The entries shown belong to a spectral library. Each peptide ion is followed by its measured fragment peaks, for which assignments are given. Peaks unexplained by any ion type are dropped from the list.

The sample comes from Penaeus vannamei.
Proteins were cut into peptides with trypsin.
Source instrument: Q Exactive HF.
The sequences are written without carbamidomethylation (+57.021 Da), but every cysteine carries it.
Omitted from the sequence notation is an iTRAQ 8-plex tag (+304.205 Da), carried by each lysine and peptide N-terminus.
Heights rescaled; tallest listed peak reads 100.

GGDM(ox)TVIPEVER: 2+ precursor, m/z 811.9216
175.119	45	y1
305.209	13	intact tag
362.232	21	b1
403.228	11	y3
534.275	21	b3
612.296	11	y5-NH3
629.323	25	y5
779.920	100	p-CH4SO++
817.431	13	b6-CH4SO
841.473	13	y7
930.521	11	b7-CH4SO
1025.563	19	y9-CH4SO
Confidence: confident